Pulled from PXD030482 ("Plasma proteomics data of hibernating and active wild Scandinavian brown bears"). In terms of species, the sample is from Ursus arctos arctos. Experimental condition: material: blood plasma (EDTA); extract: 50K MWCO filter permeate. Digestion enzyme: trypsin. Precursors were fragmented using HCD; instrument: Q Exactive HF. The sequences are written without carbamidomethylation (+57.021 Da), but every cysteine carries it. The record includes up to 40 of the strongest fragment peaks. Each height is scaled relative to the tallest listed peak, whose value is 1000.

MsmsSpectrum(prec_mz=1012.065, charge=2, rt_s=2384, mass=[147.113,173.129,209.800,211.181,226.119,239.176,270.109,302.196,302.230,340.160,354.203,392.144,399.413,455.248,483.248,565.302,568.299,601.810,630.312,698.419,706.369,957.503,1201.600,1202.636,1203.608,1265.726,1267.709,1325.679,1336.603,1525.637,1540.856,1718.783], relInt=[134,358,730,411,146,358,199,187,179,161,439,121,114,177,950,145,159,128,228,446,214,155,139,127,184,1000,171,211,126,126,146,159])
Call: (+26.02)-VLDEFKPLVEEPQNLVK
P(correct): 40%
Could also be: something else (prob. 60%)
Observed mass: 2022.115 Da
Ions assigned:
1265.726: y11
483.248: b4
698.419: y6
354.203: b3
211.181: a2
239.176: b2
630.312: b5
1325.679: b11
455.248: a4
340.160: int PQN
568.299: int PLVEE
226.119: int PQ
1540.856: y13
147.113: y1
392.144: int DEF